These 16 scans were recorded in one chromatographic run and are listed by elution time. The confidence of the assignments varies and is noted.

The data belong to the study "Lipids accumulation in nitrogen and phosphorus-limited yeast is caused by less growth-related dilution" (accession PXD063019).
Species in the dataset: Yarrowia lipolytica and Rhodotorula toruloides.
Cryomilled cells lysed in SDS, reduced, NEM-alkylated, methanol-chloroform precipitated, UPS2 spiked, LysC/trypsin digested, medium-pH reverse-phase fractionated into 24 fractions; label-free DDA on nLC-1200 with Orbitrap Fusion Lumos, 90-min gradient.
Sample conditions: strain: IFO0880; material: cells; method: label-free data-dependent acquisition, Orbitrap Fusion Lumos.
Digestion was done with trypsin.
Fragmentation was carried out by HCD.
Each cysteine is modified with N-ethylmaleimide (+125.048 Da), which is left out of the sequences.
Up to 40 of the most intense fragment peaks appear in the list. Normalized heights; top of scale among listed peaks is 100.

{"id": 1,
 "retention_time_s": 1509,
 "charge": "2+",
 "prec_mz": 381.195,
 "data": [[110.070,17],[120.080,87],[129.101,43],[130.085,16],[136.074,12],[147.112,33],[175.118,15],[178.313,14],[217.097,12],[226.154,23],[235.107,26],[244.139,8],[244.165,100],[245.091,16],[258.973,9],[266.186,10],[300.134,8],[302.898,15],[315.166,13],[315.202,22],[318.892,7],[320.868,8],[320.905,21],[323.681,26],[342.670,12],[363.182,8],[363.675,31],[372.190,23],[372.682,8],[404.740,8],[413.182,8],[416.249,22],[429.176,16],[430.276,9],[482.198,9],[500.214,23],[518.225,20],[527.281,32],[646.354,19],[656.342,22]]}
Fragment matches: 120.080 = imm F; 129.101 = y1-H2O; 130.085 = y1-NH3; 147.112 = y1; 217.097 = a2; 226.154 = y2-H2O; 244.165 = y2; 245.091 = b2; 315.202 = y3; 323.681 = y6-H2O++; 372.190 = parent-H2O++; 372.682 = parent-NH3++; 416.249 = y4; 429.176 = b4-H2O; 500.214 = b5-H2O; 518.225 = b5; 646.354 = y6-H2O
Peptide matches:
1. D[-18.0106]FTTAPK (confidence 50%)
2. DFT[-18.0106]TAPK (confidence 30%)
Positional isomers that this scan does not fully resolve.

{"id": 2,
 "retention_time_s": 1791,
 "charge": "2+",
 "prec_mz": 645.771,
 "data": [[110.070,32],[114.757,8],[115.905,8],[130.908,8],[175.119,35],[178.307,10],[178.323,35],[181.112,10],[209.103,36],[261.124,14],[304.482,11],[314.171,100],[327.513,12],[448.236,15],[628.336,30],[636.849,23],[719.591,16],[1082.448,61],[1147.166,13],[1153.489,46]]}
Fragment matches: 110.070 = imm H; 175.119 = y1; 181.112 = a2; 209.103 = b2; 448.236 = y4; 1082.448 = y8; 1153.489 = y9
Peptide matches:
1. HACYQDMAAR (confidence 90%)
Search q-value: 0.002
Residues whose order the peaks leave open: C3-D6, M7-A9

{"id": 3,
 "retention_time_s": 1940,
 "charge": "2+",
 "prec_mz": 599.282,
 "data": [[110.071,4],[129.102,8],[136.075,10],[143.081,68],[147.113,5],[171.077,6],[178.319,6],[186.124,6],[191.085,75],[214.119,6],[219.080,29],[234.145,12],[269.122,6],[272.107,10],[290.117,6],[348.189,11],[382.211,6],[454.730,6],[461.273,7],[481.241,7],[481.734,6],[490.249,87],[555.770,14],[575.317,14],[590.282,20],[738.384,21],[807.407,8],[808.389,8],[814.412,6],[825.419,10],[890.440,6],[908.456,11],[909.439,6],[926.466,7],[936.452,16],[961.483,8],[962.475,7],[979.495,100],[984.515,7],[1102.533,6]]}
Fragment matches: 129.102 = y1-H2O; 136.075 = imm Y; 143.081 = int. T[-18.0106]S-CO; 147.113 = y1; 171.077 = int. T[-18.0106]S; 191.085 = a2; 219.080 = b2; 234.145 = y2; 272.107 = b3-H2O; 290.117 = b3; 348.189 = y3; 454.730 = y8++; 461.273 = y4; 481.241 = y9-H2O++; 481.734 = y9-NH3++; 490.249 = y9++; 555.770 = y10++; 575.317 = y5; 590.282 = parent-H2O++; 738.384 = y6; 807.407 = y7-H2O; 808.389 = y7-NH3; 825.419 = y7; 890.440 = y8-H2O; 908.456 = y8; 961.483 = y9-H2O; 962.475 = y9-NH3; 979.495 = y9
Peptide matches:
1. SMAT[-18.0106]SYNLNSK (confidence 80%)
2. SMATS[-18.0106]YNLNSK (confidence 10%)
Positional isomers that this scan does not fully resolve.

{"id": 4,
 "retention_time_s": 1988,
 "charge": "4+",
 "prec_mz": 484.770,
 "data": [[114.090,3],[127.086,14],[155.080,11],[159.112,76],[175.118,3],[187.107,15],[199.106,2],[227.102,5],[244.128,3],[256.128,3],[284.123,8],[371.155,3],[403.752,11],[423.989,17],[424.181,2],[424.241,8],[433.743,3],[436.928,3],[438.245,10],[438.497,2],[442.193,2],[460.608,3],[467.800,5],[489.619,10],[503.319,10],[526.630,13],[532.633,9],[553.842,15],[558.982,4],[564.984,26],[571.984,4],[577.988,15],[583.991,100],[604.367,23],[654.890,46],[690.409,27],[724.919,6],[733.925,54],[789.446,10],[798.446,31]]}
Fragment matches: 127.086 = int. GP-CO; 155.080 = int. GP; 159.112 = a2; 175.118 = y1; 187.107 = b2; 199.106 = int. PE-CO; 227.102 = int. PE; 244.128 = b3; 284.123 = int. GPE; 371.155 = int. GPES; 403.752 = y7++; 423.989 = y16++++; 424.241 = y16++++ isotope; 436.928 = y12+++; 438.245 = y17++++; 438.497 = y17++++ isotope; 460.608 = y13+++; 467.800 = y8++; 489.619 = y14+++; 503.319 = y9++; 532.633 = y15+++; 553.842 = y10++; 564.984 = y16+++; 583.991 = y17+++; 604.367 = y11++; 654.890 = y12++; 690.409 = y13++; 724.919 = y14-H2O++; 733.925 = y14++; 789.446 = y15-H2O++; 798.446 = y15++
Peptide matches:
1. SVGPESATTTAKPPRAPLR (confidence 99%)
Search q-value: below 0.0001
Residues whose order the peaks leave open: S1-V2, P13-L18

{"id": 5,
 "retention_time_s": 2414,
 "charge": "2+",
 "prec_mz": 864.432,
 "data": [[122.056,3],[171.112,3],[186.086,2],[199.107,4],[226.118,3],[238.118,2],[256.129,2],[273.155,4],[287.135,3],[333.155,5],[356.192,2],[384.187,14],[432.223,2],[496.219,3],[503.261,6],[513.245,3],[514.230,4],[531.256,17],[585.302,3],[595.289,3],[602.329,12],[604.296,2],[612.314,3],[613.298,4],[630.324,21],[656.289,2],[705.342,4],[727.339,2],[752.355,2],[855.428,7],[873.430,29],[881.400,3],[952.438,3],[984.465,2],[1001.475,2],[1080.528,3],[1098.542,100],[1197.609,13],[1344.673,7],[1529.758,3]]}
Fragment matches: 171.112 = a2; 186.086 = int. GQ; 199.107 = b2; 226.118 = int. PQ; 238.118 = b3-H2O; 256.129 = b3; 287.135 = int. TGQ; 333.155 = int. GQF; 356.192 = a4; 384.187 = b4; 432.223 = int. GQFV; 503.261 = a5; 513.245 = b5-H2O; 514.230 = b5-NH3; 531.256 = b5; 602.329 = a6; 604.296 = y5; 612.314 = b6-H2O; 613.298 = b6-NH3; 630.324 = b6; 656.289 = int. PATQEE; 705.342 = y6; 855.428 = b8; 873.430 = y8; 984.465 = y9-NH3; 1080.528 = y10-H2O; 1098.542 = y10; 1197.609 = y11; 1344.673 = y12; 1529.758 = y14
Peptide matches:
1. PTGQFVPQPATQEEAK (confidence 99%)
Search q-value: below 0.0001
Residues whose order the peaks leave open: P1-T2, P7-Q8, P9-A10, Q12-K16

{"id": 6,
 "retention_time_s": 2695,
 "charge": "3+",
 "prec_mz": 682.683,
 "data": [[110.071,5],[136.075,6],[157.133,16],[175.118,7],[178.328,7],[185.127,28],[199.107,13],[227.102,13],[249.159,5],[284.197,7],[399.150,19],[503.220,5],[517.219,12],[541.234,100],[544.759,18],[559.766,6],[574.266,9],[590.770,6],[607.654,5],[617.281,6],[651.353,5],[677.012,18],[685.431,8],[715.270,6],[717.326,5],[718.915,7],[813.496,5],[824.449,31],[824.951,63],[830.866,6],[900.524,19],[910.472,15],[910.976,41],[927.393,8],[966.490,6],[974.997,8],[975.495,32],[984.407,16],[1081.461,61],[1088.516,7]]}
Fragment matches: 110.071 = imm H; 175.118 = y1; 199.107 = a2; 227.102 = b2; 399.150 = b4; 517.219 = b9++; 617.281 = b11++; 677.012 = parent-NH3+++; 685.431 = y6; 813.496 = y7; 824.449 = y14++; 900.524 = y8; 910.472 = y16++; 966.490 = y17-NH3++; 974.997 = y17++
Peptide matches:
1. PEGDPDREHLSQAVQVIR (confidence 90%)
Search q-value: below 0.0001
Residues whose order the peaks leave open: G3-D4, P5-H9, A13-I17

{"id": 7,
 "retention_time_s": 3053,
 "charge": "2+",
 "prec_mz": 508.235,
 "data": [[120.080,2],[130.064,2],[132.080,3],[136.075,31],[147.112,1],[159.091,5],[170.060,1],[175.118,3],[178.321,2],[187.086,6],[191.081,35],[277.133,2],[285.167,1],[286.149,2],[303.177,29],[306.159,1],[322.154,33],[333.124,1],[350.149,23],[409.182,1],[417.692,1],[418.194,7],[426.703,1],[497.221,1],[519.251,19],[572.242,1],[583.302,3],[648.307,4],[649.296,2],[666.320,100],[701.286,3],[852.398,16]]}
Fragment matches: 120.080 = imm F; 136.075 = imm Y; 159.091 = imm W; 175.118 = y1; 285.167 = y2-H2O; 286.149 = y2-NH3; 303.177 = y2; 322.154 = a2; 350.149 = b2; 418.194 = y6-NH3++; 426.703 = y6++; 497.221 = b3; 519.251 = y4; 648.307 = y5-H2O; 649.296 = y5-NH3; 666.320 = y5; 852.398 = y6
Peptide matches:
1. YWFTDQR (confidence 98%)
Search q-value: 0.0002
Residues whose order the peaks leave open: T4-D5

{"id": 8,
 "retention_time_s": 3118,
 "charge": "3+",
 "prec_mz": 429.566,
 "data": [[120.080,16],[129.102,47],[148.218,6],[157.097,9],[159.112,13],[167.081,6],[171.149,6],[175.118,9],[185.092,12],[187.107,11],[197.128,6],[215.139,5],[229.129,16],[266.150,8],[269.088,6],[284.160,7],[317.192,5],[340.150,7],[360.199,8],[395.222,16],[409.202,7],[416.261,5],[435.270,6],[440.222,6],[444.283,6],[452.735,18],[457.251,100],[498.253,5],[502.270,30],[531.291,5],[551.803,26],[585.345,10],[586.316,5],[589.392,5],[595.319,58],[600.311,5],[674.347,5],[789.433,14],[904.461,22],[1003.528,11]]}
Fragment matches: 120.080 = imm F; 157.097 = a2; 159.112 = int. SV-CO; 167.081 = b2-H2O; 175.118 = y1; 185.092 = b2; 187.107 = int. SV; 229.129 = y4++; 266.150 = b3-H2O; 284.160 = b3; 360.199 = y3; 395.222 = y7++; 440.222 = y4-NH3; 452.735 = y8++; 457.251 = y4; 498.253 = b5; 502.270 = y9++; 551.803 = y10++; 585.345 = y5; 586.316 = y11-H2O++; 595.319 = y11++; 789.433 = y7; 904.461 = y8; 1003.528 = y9
Peptide matches:
1. PSVVDGFKPGQR (confidence 99%)
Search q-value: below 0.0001
Residues whose order the peaks leave open: G6-F7, G10-Q11

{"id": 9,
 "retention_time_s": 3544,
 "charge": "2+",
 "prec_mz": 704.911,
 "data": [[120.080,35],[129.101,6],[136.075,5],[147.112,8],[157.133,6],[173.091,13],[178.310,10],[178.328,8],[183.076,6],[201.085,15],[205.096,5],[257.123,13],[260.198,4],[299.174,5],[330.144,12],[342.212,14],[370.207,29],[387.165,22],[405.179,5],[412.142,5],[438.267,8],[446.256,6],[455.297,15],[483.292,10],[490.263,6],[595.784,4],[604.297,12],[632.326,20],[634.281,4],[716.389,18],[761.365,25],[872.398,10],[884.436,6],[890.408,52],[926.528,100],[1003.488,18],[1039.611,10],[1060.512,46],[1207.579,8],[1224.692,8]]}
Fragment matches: 129.101 = y1-H2O; 147.112 = y1; 157.133 = a2; 299.174 = b4; 342.212 = a5; 370.207 = b5; 455.297 = a6; 483.292 = b6; 716.389 = y7; 926.528 = y9; 1039.611 = y10; 1224.692 = y13
Peptide matches:
1. AIGGAIPLPSGTVQK (confidence 90%)
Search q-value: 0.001
Residues whose order the peaks leave open: A1-I2, P7-L8, P9-Q14

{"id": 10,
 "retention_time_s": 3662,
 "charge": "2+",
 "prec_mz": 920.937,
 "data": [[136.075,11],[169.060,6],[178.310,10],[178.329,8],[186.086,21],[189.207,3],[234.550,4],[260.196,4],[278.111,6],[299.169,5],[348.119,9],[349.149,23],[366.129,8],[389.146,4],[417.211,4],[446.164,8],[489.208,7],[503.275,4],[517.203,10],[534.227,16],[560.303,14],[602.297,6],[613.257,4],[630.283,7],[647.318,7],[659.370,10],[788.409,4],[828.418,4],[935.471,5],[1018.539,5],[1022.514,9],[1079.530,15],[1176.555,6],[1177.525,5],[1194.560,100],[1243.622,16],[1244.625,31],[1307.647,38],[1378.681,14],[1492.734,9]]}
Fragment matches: 136.075 = imm Y; 169.060 = b2-NH3; 186.086 = b2; 260.196 = y2; 278.111 = int. YN; 299.169 = int. NAI; 349.149 = b3; 446.164 = b4-NH3; 503.275 = y4; 517.203 = b5-NH3; 534.227 = b5; 560.303 = y5; 630.283 = b6-NH3; 647.318 = b6; 659.370 = y6; 788.409 = y7; 935.471 = y8; 1022.514 = y9; 1079.530 = y10; 1176.555 = y11-H2O; 1177.525 = y11-NH3; 1194.560 = y11; 1307.647 = y12; 1378.681 = y13; 1492.734 = y14
Peptide matches:
1. GQYNAIN[+0.9840]GSFEVGNELK (confidence 99%)
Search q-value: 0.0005
Residues whose order the peaks leave open: G1-Q2, N14-E15, L16-K17

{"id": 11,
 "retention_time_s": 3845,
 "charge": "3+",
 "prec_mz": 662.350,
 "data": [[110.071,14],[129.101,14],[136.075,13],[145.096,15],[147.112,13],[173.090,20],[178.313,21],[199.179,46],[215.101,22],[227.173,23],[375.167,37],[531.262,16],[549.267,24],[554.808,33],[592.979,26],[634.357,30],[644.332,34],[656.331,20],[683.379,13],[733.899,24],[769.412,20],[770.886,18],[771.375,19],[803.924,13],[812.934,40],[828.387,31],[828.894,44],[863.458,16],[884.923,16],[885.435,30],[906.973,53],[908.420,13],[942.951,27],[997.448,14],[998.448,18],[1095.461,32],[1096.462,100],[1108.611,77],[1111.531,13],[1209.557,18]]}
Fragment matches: 110.071 = imm H; 129.101 = y1-H2O; 145.096 = a2; 147.112 = y1; 173.090 = b2; 554.808 = y10++; 683.379 = y13++; 733.899 = y14++; 769.412 = y15++; 803.924 = y16-H2O++; 812.934 = y16++; 863.458 = y17++; 906.973 = y18++; 1108.611 = y10; 1111.531 = b12
Peptide matches:
1. ATSTSATSAVPHMALLAEVK (confidence 90%)
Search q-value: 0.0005
Residues whose order the peaks leave open: A1-T2, S8-V10, P11-H12, M13-V19

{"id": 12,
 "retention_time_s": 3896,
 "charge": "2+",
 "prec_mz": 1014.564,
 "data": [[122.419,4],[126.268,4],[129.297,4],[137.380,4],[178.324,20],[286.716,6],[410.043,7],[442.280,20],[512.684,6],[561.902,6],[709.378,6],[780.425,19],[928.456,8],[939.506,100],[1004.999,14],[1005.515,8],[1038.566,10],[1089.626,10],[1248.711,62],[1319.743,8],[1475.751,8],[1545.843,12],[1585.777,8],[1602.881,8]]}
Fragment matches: 709.378 = b7; 780.425 = b8; 939.506 = y10; 1038.566 = y11; 1089.626 = b11; 1248.711 = y13; 1319.743 = y14; 1545.843 = y16; 1602.881 = y17
Peptide matches:
1. ILQAGPEAPIVPPGASQGLGR (confidence 90%)
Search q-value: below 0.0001
Residues whose order the peaks leave open: I1-A4, P6-E7, P9-I10, P12-R21

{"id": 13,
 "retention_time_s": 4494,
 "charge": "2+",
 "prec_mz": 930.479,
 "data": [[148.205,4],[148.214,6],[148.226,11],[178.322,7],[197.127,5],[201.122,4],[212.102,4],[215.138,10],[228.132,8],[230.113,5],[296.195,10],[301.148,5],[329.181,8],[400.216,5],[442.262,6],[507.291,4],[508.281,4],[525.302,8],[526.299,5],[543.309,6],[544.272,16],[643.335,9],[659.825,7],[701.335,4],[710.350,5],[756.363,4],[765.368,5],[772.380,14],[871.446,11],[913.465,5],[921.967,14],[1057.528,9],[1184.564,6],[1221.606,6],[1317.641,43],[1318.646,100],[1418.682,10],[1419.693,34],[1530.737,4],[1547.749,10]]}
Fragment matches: 197.127 = b2-H2O; 201.122 = int. TV; 212.102 = int. QT-H2O; 215.138 = b2; 228.132 = int. VQ; 230.113 = int. QT; 296.195 = b3-H2O; 301.148 = y3; 329.181 = int. TVQ; 400.216 = y4; 442.262 = b4; 525.302 = b5-H2O; 543.309 = b5; 544.272 = y6; 643.335 = y7; 701.335 = y13-NH3++; 765.368 = y14-NH3++; 772.380 = y8; 871.446 = y9; 921.967 = parent-NH3++; 1057.528 = y10; 1317.641 = y12; 1418.682 = y13
Peptide matches:
1. LTVQTPYWVEVGSVD[-18.0106]GK (confidence 85%)
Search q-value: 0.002
Residues whose order the peaks leave open: L1-T2, V3-Q4, P6-Y7, G12-S13, D15-K17

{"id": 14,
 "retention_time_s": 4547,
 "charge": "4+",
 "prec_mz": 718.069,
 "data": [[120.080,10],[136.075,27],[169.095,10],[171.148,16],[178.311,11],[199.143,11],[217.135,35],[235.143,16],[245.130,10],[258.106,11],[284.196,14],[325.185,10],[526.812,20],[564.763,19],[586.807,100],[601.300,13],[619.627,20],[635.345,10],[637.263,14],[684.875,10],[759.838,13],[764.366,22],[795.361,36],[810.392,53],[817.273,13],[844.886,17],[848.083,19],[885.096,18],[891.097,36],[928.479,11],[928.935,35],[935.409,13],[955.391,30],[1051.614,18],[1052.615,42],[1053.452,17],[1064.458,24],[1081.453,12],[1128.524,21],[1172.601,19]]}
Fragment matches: none
Peptide matches: unknown

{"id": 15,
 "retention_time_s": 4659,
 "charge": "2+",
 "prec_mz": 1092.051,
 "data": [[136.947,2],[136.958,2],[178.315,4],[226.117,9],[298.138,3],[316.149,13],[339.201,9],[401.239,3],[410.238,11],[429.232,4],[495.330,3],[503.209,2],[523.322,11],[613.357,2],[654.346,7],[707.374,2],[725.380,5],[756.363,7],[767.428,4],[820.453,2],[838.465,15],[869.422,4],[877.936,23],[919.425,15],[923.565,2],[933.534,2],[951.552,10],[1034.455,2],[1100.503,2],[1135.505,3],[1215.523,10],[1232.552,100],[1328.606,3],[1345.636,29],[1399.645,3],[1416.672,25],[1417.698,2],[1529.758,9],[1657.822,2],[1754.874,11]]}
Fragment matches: 226.117 = int. PQ; 298.138 = b3-H2O; 316.149 = b3; 339.201 = int. LPQ; 401.239 = a4; 410.238 = int. PQLA; 429.232 = b4; 503.209 = y5; 523.322 = int. PQLAL; 654.346 = b6; 756.363 = y7; 767.428 = b7; 820.453 = b8-H2O; 838.465 = b8; 869.422 = y16-NH3++; 877.936 = y16++; 919.425 = y8; 933.534 = b9-H2O; 951.552 = b9; 1034.455 = y9; 1135.505 = y10; 1215.523 = y11-NH3; 1232.552 = y11; 1328.606 = y12-NH3; 1345.636 = y12; 1399.645 = y13-NH3; 1416.672 = y13; 1529.758 = y14; 1657.822 = y15; 1754.874 = y16
Peptide matches:
1. LSDLPQLALPTDYPRPSGEN (confidence 99%)
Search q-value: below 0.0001
Residues whose order the peaks leave open: L1-D3, P14-R15, P16-N20

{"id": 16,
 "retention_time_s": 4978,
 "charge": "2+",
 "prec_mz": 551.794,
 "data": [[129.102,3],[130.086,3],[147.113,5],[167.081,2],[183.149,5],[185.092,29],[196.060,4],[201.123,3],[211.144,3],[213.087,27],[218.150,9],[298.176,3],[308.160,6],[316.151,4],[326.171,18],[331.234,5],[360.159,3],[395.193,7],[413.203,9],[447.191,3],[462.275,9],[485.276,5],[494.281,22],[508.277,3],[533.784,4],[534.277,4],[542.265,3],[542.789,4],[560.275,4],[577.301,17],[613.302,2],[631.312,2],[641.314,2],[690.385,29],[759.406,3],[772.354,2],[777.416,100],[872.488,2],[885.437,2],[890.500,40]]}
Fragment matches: 129.102 = y1-H2O; 130.086 = y1-NH3; 147.113 = y1; 183.149 = int. PL-CO; 185.092 = a2; 201.123 = y2-NH3; 211.144 = int. PL; 213.087 = b2; 218.150 = y2; 298.176 = a3; 308.160 = b3-H2O; 316.151 = int. SLD; 326.171 = b3; 331.234 = y3; 360.159 = int. LDM; 395.193 = b4-H2O; 413.203 = b4; 447.191 = int. SLDM; 462.275 = y4; 485.276 = y9-H2O++; 494.281 = y9++; 508.277 = b5-H2O; 542.789 = parent-H2O++; 560.275 = y5-NH3; 577.301 = y5; 641.314 = b6; 690.385 = y6; 759.406 = y7-H2O; 772.354 = b7; 777.416 = y7; 872.488 = y8-H2O; 885.437 = b8; 890.500 = y8
Peptide matches:
1. DPLSLDMLAK (confidence 99%)
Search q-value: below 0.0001
Residues whose order the peaks leave open: none